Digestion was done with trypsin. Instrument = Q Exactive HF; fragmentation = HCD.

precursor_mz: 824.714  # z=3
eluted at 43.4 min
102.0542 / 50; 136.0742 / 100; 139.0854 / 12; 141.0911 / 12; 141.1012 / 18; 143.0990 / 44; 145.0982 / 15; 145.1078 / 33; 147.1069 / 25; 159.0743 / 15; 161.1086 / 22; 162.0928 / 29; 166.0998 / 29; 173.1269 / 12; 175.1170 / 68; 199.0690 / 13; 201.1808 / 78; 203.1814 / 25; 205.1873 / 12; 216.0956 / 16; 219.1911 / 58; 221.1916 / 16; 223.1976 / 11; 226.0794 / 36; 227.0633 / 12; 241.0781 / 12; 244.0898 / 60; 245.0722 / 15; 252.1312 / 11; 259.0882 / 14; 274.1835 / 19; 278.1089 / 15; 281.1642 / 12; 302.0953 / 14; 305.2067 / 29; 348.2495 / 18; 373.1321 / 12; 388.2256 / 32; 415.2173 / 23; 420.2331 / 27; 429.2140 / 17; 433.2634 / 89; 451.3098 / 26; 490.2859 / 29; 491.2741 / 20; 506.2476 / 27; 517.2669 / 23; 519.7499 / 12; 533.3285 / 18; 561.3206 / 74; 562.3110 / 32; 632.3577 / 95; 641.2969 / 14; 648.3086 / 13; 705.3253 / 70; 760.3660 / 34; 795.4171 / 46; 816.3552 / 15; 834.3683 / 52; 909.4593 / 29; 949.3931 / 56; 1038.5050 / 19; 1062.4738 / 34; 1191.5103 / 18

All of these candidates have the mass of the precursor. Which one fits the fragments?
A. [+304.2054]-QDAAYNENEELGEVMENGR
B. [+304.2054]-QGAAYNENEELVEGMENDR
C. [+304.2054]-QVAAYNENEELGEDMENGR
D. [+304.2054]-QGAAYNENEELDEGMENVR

Option: D; peptide: [+304.2054]-QGAAYNENEELDEGMENVR. Compare the matched b and y ions: 4 for A, 11 for B, 2 for C and 17 for D.

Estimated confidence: confident
Labelled peaks:
  102.05 immonium E
  136.07 immonium Y
  175.12 y1
  216.10 internal-NE-CO
  226.08 internal-NE-H2O
  227.06 internal-DE-H2O
  241.08 internal-EE-H2O
  244.09 internal-NE
  245.07 internal-DE
  259.09 internal-EE
  274.18 y2
  278.11 internal-YN
  302.10 internal-DEG
  305.21 intact tag
  373.13 internal-ENE
  388.23 y3
  433.26 b1
  490.29 b2
  517.27 y4
  533.33 a3
  561.32 b3
  632.36 b4
  648.31 y5
  705.33 y6
  795.42 b5
  816.36 y7-H2O
  834.37 y7
  909.46 b6
  949.39 y8
  1038.51 b7
  1062.47 y9
  1191.51 y10